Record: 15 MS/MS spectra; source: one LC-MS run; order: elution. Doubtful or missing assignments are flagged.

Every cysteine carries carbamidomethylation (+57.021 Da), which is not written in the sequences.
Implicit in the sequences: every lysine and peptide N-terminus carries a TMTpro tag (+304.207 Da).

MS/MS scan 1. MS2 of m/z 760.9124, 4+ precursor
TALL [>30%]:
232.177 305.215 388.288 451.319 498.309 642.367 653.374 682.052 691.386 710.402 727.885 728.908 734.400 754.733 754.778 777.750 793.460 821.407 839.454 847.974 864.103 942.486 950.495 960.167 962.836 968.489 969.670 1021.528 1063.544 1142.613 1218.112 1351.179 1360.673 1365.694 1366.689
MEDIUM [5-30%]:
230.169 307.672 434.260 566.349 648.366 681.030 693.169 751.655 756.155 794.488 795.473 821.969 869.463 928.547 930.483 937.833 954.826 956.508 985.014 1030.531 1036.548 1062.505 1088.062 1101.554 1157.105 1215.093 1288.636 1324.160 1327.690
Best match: EKEKAGGEGGSEEEGSDK selected as M+1
How sure: 0.99
Matched intensity: 30%; Protein's organism: Homo sapiens
Fragment ions:
305.215  whole tag
434.260  b1
451.319  y1
498.309  b3++
566.349  y2
648.366  b11+++
653.374  y3
691.386  b12+++
710.402  y4
734.400  b13+++
756.155  parent-H2O++++
839.454  y5
869.463  y17+++
928.547  b10++
968.489  y6
1157.105  b14-NH3++

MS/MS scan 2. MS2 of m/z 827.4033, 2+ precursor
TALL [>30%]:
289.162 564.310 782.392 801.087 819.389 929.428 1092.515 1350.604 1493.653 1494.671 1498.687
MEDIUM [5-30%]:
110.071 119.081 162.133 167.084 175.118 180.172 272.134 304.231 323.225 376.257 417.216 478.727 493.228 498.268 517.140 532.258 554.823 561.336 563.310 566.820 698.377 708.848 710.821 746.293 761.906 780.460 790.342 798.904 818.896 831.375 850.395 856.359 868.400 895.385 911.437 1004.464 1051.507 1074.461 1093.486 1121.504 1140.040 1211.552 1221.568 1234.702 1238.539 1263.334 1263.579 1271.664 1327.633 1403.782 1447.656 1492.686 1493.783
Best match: SGNYPPCIGDNR
How sure: 0.50
Fragment ions:
175.118  y1
272.134  y2-NH3
289.162  y2
563.310  b3
818.896  parent-NH3++
831.375  y7
1074.461  y9-NH3

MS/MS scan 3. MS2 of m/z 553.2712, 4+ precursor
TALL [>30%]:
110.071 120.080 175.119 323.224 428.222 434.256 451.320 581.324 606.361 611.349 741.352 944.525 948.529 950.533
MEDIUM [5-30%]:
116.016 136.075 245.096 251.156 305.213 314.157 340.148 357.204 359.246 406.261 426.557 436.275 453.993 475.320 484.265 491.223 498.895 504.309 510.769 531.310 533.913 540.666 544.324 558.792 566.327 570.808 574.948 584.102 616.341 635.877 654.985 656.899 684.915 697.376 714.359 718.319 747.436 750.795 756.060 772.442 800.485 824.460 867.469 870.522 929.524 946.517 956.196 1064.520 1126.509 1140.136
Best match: EFCQQEVEPM(ox)CK selected as M+1
How sure: 0.85
Runners-up: EFCQQEVEP(ox)MCK selected as M+1 - 0.10
The fragments leave the site open.
Matched intensity: 28%; Protein's organism: Homo sapiens
Fragment ions, assuming the first:
120.080  F immonium
305.213  whole tag
406.261  a1
428.222  y4++
434.256  b1
451.320  y1
581.324  b2
611.349  y2
741.352  b3
1126.509  b6

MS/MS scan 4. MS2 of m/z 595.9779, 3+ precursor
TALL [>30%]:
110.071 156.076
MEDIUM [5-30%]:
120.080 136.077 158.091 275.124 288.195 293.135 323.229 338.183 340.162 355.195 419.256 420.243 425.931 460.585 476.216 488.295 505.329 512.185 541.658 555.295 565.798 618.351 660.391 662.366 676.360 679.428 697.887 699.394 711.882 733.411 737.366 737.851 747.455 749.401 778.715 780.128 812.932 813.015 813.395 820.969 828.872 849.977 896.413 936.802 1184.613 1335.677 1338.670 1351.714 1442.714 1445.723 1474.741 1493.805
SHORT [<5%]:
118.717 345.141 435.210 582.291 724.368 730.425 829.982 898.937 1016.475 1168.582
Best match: NAQLNIELEAAHH and a sodium ion in place of a proton (+21.982 Da), position not fixed by the fragments
How sure: 0.40
Fragment ions:
110.071  H immonium
156.076  y1
275.124  y2-H2O
293.135  y2
419.256  b1
435.210  y4
618.351  b3
1168.582  y10
1351.714  b9
1493.805  b11

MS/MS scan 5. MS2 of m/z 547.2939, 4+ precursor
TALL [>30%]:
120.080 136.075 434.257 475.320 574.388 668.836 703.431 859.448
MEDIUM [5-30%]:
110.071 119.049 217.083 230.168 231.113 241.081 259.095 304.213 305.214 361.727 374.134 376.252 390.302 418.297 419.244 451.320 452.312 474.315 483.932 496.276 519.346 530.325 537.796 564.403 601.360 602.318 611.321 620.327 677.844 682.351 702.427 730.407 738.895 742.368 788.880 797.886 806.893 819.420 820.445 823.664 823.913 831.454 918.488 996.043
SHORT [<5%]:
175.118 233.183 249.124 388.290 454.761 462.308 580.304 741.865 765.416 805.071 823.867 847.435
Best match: LGVEFDETT(-h2o)ADDRK
How sure: 0.70
Runners-up: LGVEFDET(-h2o)TADDRK - 0.05
The fragments leave the site open.
Fragment ions, assuming the first:
120.080  F immonium
304.213  y2++
305.214  whole tag
361.727  y3++
390.302  a1
418.297  b1
419.244  y4++
451.320  y1
454.761  y5++
475.320  b2
496.276  y6++
537.796  y7-H2O++
574.388  b3
602.318  y8-H2O++
611.321  y8++
668.836  y9++
703.431  b4
742.368  y10++
797.886  y11-H2O++
806.893  y11++
820.445  y4-NH3

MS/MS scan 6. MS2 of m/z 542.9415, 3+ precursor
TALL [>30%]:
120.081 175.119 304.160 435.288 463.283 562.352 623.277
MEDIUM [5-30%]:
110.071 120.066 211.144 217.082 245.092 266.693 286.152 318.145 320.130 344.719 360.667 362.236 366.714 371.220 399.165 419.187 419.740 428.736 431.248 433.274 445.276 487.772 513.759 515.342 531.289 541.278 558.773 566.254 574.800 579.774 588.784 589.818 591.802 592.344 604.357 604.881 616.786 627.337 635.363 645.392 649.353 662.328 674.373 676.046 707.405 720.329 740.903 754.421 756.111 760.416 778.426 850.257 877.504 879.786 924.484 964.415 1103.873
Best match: GTVTD(-h2o)FPGFDER
How sure: 0.45
Runners-up: GTVT(-h2o)DFPGFDER - 0.30
The fragments leave the site open.
Fragment ions, assuming the first:
120.081  F immonium
175.119  y1
245.092  internal D(-h2o)F
286.152  y2-H2O
304.160  y2
360.667  y6++
362.236  b1
399.165  internal D(-h2o)FPG
419.187  y3
435.288  a2
445.276  b2-H2O
463.283  b2
562.352  b3
566.254  y4
623.277  y5
645.392  b4-H2O
720.329  y6
760.416  b5
964.415  y8

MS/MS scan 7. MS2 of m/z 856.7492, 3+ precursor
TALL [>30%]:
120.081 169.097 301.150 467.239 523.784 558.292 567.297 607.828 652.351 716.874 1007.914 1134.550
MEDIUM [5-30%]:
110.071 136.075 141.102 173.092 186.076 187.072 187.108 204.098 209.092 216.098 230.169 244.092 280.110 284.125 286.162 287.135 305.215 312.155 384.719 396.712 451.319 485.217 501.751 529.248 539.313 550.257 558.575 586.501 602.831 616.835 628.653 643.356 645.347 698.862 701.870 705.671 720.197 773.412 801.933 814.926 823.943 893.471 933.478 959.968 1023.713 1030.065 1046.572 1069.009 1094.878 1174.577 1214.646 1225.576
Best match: AYHEQLSVAEITNACFEPAN
How sure: 0.99
Matched intensity: 67%; Cleavage: one end was not made by the enzyme
Fragment ions:
110.071  H immonium
120.081  F immonium
136.075  Y immonium
141.102  internal PA-CO
169.097  internal PA
187.072  y2-NH3
187.108  internal SV
204.098  y2
216.098  internal TN
284.125  y3-NH3
287.135  internal TNA
301.150  y3
305.215  whole tag
467.239  b5++
523.784  b6++
539.313  b2
558.292  b7-H2O++
567.297  b7++
607.828  b8-H2O++
616.835  b8++
643.356  b9-H2O++
652.351  b9++
716.874  b10++
773.412  b11++
814.926  b12-H2O++
823.943  b12++
933.478  b5
1046.572  b6
1134.550  b17++
1174.577  b18-NH3++
1214.646  b8-H2O

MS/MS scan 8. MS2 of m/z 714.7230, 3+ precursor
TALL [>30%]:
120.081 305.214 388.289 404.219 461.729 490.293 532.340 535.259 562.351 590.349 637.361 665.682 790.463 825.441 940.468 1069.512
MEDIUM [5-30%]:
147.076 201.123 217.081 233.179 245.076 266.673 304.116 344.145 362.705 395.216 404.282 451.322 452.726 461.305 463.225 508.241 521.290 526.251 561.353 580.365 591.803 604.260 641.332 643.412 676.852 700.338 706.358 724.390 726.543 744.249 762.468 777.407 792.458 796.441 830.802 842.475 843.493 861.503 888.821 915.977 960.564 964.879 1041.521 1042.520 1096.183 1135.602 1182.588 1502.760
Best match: GQFSTDELVAE(-h2o)VEK
How sure: 0.45
Runners-up: GQFSTDELVAEVE(-h2o)K - 0.45
The fragments leave the site open.
Fragment ions, assuming the first:
120.081  F immonium
304.116  internal STD
305.214  whole tag
451.322  y1
490.293  b2
562.351  y2-H2O
580.365  y2
637.361  b3
724.390  b4
790.463  y4
825.441  b5
843.493  y5-H2O
861.503  y5
940.468  b6
960.564  y6
1041.521  a7
1042.520  a7 isotope
1069.512  b7
1182.588  b8

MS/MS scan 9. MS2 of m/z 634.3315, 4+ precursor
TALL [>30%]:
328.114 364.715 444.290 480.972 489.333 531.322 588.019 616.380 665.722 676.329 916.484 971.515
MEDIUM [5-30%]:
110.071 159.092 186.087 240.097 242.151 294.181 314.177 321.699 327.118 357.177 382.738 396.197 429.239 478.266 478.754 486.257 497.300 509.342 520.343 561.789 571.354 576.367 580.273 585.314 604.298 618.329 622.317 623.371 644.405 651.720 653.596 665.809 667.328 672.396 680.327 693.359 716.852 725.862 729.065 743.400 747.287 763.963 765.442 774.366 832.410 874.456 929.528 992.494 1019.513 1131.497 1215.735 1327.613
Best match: ALSCTAEEQGVLPDDLSGVIR
How sure: 0.90
Matched intensity: 26%; Protein's organism: Homo sapiens; Cleavage: one end was not made by the enzyme
Fragment ions:
328.114  internal PDD
444.290  y4
486.257  y9++
489.333  b2
531.322  y5
576.367  b3
644.405  y6
874.456  y8
971.515  y9
1019.513  b7-H2O

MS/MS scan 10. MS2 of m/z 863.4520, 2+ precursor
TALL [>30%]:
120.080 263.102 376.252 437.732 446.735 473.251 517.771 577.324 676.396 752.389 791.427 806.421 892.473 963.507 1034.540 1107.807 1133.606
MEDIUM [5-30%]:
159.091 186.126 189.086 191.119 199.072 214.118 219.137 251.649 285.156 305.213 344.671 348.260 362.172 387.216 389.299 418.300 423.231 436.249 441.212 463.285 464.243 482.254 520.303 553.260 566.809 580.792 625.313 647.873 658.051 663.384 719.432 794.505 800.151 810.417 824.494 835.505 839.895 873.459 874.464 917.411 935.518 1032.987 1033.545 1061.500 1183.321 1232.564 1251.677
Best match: GTGGVDTAAVGGVFDV
How sure: 0.99
Matched intensity: 33%; Protein's organism: Homo sapiens; Cleavage: one end was not made by the enzyme
Fragment ions:
120.080  F immonium
214.118  internal GGV
285.156  internal AVGG
305.213  whole tag
362.172  y3-H2O
463.285  b2
520.303  b3
577.324  b4
676.396  b5
791.427  b6
874.464  b7-H2O
892.473  b7
935.518  a8
963.507  b8
1034.540  b9
1133.606  b10

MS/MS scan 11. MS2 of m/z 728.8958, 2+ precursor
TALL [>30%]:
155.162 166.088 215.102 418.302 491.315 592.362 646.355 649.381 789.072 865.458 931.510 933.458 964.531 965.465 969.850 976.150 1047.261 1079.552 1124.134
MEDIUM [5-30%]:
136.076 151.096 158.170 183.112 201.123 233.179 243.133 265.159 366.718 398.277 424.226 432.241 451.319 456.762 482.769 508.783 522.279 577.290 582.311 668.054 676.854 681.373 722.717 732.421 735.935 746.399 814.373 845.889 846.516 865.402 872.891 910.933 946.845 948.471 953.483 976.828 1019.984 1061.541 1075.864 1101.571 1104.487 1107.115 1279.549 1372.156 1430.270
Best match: SVTGTDVDIVF
How sure: 0.99
Matched intensity: 26%; Protein's organism: Homo sapiens; Cleavage: one end was not made by the enzyme
Fragment ions:
166.088  y1
265.159  y2
491.315  b2
592.362  b3
649.381  b4
732.421  b5-H2O
865.458  b6
948.471  y9-H2O
964.531  b7
1061.541  b8-H2O
1079.552  b8

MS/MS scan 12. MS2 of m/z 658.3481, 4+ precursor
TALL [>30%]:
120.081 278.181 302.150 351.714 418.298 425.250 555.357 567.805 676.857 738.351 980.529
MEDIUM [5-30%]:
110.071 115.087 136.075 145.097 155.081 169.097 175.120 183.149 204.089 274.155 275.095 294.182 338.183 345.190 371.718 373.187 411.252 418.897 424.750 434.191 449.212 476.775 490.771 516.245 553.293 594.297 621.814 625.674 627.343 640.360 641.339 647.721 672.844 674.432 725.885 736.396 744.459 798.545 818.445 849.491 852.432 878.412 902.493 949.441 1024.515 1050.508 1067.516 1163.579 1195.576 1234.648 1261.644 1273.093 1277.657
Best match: LHFFMPGFAPLTARGSQ(deam)QYR selected as M+1
How sure: 0.65
Runners-up: LHFFMPGFAPLTARGSQQ(deam)YR selected as M+1 - 0.25
Protein's organism: Homo sapiens
Fragment ions, assuming the first:
110.071  H immonium
120.081  F immonium
136.075  Y immonium
155.081  internal PG
169.097  internal AP
175.120  y1
278.181  b2++
302.150  internal PGF
338.183  y2
351.714  b3++
373.187  internal PGFA
418.298  b1
425.250  b4++
449.212  y3-NH3
490.771  b5++
555.357  b2
567.805  b7++
594.297  y16+++
641.339  b8++
674.432  a3
676.857  b9++
849.491  b4
878.412  y7-NH3
949.441  y8-NH3
980.529  b5
1050.508  y9-NH3
1067.516  y9
1163.579  y10-NH3
1277.657  y11

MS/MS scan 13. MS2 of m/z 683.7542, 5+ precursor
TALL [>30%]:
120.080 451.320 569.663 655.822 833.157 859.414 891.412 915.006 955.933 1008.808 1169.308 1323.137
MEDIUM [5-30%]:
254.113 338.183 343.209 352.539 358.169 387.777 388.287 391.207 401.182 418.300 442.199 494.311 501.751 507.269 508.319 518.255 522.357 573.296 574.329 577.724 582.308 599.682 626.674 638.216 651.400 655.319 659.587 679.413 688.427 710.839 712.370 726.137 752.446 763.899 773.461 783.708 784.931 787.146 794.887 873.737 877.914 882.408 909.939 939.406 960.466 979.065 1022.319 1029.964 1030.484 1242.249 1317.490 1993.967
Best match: LSDVDRDGM(ox)LDDEEFALASHLIEAK selected as M+1
How sure: 0.90
Matched intensity: 31%; Protein's organism: Homo sapiens
Fragment ions:
120.080  F immonium
338.183  internal SHL
418.300  b1
451.320  y1
522.357  y2
573.296  b8-NH3++
651.400  y3
655.319  b9++
655.822  b9++ isotope
752.446  y11++
882.408  b13-H2O++
891.412  b13++
955.933  b14++

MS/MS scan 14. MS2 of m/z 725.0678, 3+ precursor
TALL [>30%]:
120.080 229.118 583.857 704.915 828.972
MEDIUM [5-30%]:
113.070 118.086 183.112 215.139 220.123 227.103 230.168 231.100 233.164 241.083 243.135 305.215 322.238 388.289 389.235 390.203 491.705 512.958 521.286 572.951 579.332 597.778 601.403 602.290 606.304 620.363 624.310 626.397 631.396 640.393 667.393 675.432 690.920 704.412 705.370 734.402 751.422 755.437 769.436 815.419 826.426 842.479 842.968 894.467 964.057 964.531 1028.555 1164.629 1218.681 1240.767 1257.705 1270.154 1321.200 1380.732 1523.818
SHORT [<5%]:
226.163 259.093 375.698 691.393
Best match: TDVNKIEEFLEEV
How sure: 0.99
Matched intensity: 47%; Protein's organism: Homo sapiens; Cleavage: one end was not made by the enzyme
Fragment ions:
118.086  y1
120.080  F immonium
215.139  internal IE-CO
229.118  y2-H2O
241.083  internal EE-H2O
243.135  internal IE
259.093  internal EE
305.215  whole tag
390.203  internal EFL
521.286  b2
583.857  b5++
640.393  b6++
675.432  internal KIE
704.915  b7++
734.402  b4
769.436  b8++
842.968  b9++
1028.555  b12++

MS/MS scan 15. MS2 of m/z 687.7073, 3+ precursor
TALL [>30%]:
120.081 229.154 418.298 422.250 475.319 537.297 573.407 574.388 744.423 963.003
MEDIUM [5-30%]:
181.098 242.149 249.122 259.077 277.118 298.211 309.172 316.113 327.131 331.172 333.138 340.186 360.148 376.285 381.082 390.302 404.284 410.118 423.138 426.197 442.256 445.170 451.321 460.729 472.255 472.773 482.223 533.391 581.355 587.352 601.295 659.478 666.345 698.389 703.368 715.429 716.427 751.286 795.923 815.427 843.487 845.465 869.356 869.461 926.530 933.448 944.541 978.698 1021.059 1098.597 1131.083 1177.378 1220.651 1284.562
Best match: LPDNVTFEEGALIEPL
How sure: 0.90
Matched intensity: 32%; Protein's organism: Homo sapiens; Cleavage: one end was not made by the enzyme
Fragment ions:
120.081  F immonium
229.154  y2
242.149  internal GAL
298.211  internal ALI
316.113  internal EEG
327.131  internal PDN
340.186  y3-H2O
390.302  a1
418.298  b1
426.197  internal PDNV
716.427  a4
744.423  b4
843.487  b5
926.530  b6-H2O
944.541  b6
1220.651  b8

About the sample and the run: The sample was prepared from Homo sapiens. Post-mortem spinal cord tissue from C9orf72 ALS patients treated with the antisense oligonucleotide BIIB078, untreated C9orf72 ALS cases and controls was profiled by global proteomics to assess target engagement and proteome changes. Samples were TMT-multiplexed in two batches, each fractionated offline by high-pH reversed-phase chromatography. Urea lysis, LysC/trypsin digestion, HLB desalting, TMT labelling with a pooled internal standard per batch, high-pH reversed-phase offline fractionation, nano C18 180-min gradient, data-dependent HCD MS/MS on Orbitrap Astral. Sample conditions: run type: fraction series; material: spinal cord tissue; extract: high-pH reversed-phase peptide fraction; fraction: 60. The protease used was trypsin. Fragmentation by HCD; spectra measured on Orbitrap Astral.